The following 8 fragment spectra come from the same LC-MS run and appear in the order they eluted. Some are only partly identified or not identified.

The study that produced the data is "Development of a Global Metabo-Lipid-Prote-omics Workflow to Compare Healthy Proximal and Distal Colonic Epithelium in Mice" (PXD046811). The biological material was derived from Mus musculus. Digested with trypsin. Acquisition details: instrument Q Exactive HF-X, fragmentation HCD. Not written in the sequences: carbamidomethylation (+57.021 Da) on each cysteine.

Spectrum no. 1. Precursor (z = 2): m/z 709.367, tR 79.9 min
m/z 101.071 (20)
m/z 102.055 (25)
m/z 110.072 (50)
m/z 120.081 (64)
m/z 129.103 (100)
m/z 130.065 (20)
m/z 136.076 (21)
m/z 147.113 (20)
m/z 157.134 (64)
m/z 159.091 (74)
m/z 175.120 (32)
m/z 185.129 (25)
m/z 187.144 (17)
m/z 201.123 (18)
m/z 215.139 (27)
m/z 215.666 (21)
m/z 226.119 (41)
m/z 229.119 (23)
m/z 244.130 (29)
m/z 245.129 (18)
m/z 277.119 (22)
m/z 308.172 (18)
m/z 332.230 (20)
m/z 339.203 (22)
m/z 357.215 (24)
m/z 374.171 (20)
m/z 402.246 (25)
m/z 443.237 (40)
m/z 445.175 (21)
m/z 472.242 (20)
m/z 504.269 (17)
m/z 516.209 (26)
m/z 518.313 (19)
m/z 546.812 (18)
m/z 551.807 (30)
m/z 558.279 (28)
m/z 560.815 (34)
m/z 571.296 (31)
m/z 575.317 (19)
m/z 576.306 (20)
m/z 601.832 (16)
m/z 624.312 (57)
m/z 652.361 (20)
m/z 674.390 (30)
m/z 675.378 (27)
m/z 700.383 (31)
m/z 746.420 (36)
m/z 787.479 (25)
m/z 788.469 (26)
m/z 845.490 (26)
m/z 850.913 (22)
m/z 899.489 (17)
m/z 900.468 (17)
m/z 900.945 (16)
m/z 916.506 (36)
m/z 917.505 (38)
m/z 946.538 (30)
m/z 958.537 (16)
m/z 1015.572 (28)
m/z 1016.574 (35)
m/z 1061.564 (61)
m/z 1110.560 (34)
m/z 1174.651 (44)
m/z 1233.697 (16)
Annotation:
175.120: y1
402.246: y4
1110.560: y10
624.312: y11 2+
308.172: b3
102.055: Imm-E
110.072: Imm-H
120.081: Imm-F
Suggested sequence: VAHGEFFIDGLGR (probable, 90%)
Matched intensity: 16% | Order not fixed by the main ion series: V1-A2, G4-D9, G10-G12
Likely co-fragmented peptide: DKLDTVVEFPVR (2+, m/z 709.39): b2 244.130, b3 357.215, b4 472.242, y4 518.313, y6 746.420, y7 845.490, b8 900.468, y8 946.538, y9 1061.564, y10 1174.651

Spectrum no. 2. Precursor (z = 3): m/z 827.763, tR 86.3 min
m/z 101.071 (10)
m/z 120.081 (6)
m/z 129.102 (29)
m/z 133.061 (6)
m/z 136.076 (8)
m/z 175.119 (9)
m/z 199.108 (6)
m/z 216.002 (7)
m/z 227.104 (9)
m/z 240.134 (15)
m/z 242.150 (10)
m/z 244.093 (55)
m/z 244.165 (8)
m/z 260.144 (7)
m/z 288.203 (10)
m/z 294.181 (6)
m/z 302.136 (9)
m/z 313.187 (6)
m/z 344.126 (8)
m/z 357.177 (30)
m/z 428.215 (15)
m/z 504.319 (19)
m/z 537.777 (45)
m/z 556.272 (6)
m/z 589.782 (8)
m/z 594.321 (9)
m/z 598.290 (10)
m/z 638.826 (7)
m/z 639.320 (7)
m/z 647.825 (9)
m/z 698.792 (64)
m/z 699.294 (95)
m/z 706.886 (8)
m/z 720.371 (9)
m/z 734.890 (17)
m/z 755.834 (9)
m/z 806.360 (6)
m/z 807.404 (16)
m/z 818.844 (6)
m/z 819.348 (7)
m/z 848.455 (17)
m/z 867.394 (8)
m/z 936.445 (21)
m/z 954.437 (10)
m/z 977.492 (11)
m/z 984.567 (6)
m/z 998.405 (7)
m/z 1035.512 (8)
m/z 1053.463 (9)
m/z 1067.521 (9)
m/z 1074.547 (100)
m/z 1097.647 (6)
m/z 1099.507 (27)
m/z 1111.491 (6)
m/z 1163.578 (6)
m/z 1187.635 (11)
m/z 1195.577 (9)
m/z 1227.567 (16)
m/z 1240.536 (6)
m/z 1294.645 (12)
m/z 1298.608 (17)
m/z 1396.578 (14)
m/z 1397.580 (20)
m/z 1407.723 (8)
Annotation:
294.181: y2
504.319: y4
848.455: y8
977.492: y9
1074.547: y10
537.777: y10 2+
1187.635: y11
594.321: y11 2+
260.144: b2
954.437: b8
1067.521: b9
1195.577: b10
598.290: b10 2+
1294.645: b11
647.825: b11 2+
1407.723: b12
129.102: y1-H2O
589.782: b10-NH3 2+
638.826: b11-H2O 2+
639.320: b11-NH3 2+
101.071: Imm-Q
120.081: Imm-F
136.076: Imm-Y
Suggested sequence: MKYSTNTQIQVLPEGGETPIFK (probable, 90%)
Matched intensity: 37% | Order not fixed by the main ion series: M1-K2, Y3-Q8, G15-T18, P19-I20, F21-K22
Likely co-fragmented peptide: DQLAQYESGLM[+15.9949]DLR (2+, m/z 827.89): y1 175.119, b2 244.093, y2 288.203, b3 357.177, b4 428.215, b5 556.272, y6 720.371, y7 807.404, y8 936.445, y9 1099.507, y10 1227.567, y11 1298.608

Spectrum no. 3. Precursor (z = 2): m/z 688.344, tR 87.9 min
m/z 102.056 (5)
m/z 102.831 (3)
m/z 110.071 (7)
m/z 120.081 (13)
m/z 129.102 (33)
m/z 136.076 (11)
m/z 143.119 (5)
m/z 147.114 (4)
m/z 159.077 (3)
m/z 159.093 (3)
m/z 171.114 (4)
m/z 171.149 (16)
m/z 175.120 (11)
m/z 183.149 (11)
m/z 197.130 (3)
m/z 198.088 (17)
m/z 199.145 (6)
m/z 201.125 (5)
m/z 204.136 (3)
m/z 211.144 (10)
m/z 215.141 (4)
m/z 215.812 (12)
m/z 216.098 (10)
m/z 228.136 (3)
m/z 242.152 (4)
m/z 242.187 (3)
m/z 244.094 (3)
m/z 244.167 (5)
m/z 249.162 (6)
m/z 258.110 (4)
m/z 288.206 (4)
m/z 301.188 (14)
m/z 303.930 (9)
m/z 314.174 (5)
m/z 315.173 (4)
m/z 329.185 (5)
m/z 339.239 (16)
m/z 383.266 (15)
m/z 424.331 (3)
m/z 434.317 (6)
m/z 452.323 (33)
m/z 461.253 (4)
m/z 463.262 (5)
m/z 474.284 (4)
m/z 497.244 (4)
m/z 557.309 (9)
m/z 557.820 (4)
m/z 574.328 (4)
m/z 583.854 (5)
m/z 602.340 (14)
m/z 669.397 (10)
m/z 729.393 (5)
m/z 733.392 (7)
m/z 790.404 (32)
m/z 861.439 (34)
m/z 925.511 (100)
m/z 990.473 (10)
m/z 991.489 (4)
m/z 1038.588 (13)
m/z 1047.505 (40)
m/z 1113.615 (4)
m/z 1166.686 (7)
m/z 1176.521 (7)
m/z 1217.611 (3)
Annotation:
175.120: y1
288.206: y2
474.284: y3
602.340: y5
733.392: y6
790.404: y7
861.439: y8
990.473: y9
1047.505: y10
1217.611: y12
159.077: b2
216.098: b3
329.185: b4
198.088: b3-H2O
497.244: b6-H2O
301.188: a4
228.136: int. GLG
258.110: int. GEA
102.056: Imm-E
159.093: Imm-W
Suggested sequence: ASGLGEAGMGAWLR (confident, 99%)
Matched intensity: 34% | Order not fixed by the main ion series: A1-S2, G10-A11

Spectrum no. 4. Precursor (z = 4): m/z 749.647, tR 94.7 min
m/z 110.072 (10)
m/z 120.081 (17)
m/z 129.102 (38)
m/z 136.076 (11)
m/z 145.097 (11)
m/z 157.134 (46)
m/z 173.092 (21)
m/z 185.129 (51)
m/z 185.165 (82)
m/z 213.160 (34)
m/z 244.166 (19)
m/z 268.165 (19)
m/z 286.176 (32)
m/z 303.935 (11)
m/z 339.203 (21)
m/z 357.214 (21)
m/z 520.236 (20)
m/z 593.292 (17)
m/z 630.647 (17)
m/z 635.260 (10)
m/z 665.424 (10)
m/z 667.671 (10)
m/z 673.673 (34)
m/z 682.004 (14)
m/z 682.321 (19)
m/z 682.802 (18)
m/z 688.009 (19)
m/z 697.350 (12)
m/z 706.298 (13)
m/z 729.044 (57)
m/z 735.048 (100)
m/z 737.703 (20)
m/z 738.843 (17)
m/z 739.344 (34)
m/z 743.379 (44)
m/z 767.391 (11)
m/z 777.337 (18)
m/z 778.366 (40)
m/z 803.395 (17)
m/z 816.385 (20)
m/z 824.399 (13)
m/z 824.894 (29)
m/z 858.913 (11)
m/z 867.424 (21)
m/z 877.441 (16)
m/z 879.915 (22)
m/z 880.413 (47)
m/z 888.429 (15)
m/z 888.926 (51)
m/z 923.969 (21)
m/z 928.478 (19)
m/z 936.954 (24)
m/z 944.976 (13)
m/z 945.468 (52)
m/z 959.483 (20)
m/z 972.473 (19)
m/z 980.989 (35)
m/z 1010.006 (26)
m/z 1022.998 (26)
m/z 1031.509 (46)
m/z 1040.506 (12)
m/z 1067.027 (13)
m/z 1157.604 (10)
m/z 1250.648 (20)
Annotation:
593.292: y5
778.366: y8
877.441: y9
1040.506: y10
1250.648: y12
1157.604: y21 2+
928.478: y26 3+
213.160: b2
129.102: y1-H2O
185.165: a2
110.072: Imm-H
120.081: Imm-F
136.076: Imm-Y
Suggested sequence: VLGESPVPHTMLNLKEPLYVGGAPDFSK (probable, 90%)
Matched intensity: 20% | Order not fixed by the main ion series: V1-L2, G3-V7, P8-E16, P17-L18, G21-A23, P24-K28

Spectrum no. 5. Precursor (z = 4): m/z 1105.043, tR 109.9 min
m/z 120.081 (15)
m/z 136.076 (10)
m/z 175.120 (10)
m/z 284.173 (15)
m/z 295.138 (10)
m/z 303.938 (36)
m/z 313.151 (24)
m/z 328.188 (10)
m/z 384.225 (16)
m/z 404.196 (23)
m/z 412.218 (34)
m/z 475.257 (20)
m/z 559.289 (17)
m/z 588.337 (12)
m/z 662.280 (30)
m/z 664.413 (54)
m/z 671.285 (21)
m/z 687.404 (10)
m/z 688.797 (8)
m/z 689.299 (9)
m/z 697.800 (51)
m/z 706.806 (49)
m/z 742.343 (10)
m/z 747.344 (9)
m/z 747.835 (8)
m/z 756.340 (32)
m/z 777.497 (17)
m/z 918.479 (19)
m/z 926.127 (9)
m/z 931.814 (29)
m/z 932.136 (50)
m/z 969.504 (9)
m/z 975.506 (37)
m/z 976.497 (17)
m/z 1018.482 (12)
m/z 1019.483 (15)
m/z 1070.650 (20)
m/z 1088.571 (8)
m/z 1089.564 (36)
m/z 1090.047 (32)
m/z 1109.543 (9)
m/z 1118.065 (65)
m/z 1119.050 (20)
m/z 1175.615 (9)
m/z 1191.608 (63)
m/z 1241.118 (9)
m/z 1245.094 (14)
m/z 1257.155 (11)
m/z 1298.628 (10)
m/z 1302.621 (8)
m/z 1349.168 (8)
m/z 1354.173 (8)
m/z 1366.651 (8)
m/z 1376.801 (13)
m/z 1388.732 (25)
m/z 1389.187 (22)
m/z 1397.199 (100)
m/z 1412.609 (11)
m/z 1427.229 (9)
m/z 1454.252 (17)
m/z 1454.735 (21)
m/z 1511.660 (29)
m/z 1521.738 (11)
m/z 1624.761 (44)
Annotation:
284.173: y2
664.413: y6
777.497: y7
1070.650: y10
1089.564: y19 2+
1118.065: y20 2+
1191.608: y21 2+
1241.118: y22 2+
1397.199: y25 2+
931.814: y25 3+
969.504: y26 3+
671.285: b11 2+
1412.609: b12
706.806: b12 2+
1511.660: b13
756.340: b13 2+
1624.761: b14
1018.482: b18 2+
1109.543: y20-NH3 2+
662.280: b11-H2O 2+
697.800: b12-H2O 2+
747.344: b13-H2O 2+
747.835: b13-NH3 2+
295.138: int. PTN-H2O
313.151: int. PTN
404.196: int. FQQ
412.218: int. PTNV
559.289: int. PTNVF
120.081: Imm-F
136.076: Imm-Y
Suggested sequence: AYFQQHGCTFTAVIPTNVFGPYDNFNIEDGHVLPGLIHK (probable, 90%)
Matched intensity: 61% | Order not fixed by the main ion series: A1-T11, P15-N17, P21-D29, G30-V32, P34-I37, H38-K39
Likely co-fragmented peptide: DIVFLVDGSSSLGPSNFNAIR (2+, m/z 1104.57): y1 175.120, b3 328.188, b4 475.257, b5 588.337, b6 687.404, y8 918.479, y9 975.506, y11 1175.615, y15 1521.738

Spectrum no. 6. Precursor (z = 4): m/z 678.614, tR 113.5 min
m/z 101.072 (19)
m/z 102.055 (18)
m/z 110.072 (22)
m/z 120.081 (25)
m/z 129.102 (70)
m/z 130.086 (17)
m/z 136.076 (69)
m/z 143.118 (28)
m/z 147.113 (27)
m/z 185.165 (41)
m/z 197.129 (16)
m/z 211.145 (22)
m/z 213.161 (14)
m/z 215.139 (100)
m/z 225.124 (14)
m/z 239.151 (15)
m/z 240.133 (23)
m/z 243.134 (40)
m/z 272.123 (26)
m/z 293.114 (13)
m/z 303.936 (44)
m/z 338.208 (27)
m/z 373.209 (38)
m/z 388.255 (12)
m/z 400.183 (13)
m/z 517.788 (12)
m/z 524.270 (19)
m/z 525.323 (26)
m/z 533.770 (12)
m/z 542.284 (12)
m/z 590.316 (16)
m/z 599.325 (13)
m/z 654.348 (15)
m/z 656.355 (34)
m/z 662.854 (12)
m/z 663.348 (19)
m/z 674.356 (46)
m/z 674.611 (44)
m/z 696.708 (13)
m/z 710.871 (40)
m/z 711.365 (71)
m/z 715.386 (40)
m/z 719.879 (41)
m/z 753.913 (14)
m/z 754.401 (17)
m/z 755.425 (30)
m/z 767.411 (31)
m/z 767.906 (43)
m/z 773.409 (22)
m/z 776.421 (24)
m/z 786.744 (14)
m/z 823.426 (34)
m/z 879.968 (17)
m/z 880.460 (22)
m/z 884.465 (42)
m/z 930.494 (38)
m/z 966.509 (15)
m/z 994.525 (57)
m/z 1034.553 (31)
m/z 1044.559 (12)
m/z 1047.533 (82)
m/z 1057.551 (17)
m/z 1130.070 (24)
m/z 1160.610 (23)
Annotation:
147.113: y1
388.255: y3
525.323: y4
656.355: y5
755.425: y6
884.465: y7
1047.533: y8
524.270: y8 2+
1160.610: y9
662.854: b11 2+
719.879: b12 2+
776.421: b13 2+
129.102: y1-H2O
130.086: y1-NH3
239.151: b2-H2O
240.133: b2-NH3
120.081: b2-H2O 2+
533.770: b9-NH3 2+
590.316: b10-NH3 2+
654.348: b11-NH3 2+
710.871: b12-H2O 2+
711.365: b12-NH3 2+
767.411: b13-H2O 2+
767.906: b13-NH3 2+
101.072: a1
674.356: prec-NH3 4+
293.114: int. YE
102.055: Imm-E
110.072: Imm-H
136.076: Imm-Y
674.611: prec-NH3 4+ 13C
Suggested sequence: QKVDAYHLQLQNLLYEVMHLQK (confident, 99%)
Matched intensity: 53% | Order not fixed by the main ion series: Q1-Q11, L20-Q21

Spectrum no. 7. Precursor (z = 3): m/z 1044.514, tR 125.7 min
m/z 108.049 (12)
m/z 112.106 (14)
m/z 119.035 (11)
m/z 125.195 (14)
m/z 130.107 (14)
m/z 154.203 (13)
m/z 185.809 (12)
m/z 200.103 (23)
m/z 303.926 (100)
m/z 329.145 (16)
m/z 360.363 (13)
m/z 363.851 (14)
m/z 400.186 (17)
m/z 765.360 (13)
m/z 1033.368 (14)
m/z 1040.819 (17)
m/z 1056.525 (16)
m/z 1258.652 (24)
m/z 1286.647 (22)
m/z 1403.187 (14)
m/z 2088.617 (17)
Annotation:
1286.647: y23 2+
200.103: b2
329.145: b3
400.186: b4
Suggested sequence: AQEACGPLEM[+15.9949]DSALSVVQNLEKDLQEIK (possible, 60%)

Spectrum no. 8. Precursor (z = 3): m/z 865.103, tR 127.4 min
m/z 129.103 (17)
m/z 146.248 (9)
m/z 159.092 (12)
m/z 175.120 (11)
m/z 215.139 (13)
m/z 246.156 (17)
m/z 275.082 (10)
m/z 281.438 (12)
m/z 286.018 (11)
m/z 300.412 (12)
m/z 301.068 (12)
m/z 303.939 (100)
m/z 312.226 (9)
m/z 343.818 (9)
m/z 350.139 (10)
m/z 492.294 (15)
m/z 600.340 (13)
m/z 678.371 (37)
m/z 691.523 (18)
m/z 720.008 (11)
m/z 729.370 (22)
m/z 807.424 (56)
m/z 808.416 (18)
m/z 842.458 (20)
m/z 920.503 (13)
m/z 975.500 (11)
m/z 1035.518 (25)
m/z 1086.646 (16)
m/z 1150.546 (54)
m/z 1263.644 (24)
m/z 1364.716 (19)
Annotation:
175.120: y1
246.156: y2
492.294: y4
678.371: y5
807.424: y6
920.503: y7
1035.518: y8
1150.546: y9
1263.644: y10
729.370: b6
842.458: b7
215.139: a2
275.082: int. NC
159.092: Imm-W
Suggested sequence: IEKETQILNCTLDDIEWFVAR (confident, 99%)
Matched intensity: 52% | Order not fixed by the main ion series: I1-Q6, L8-T11, F18-V19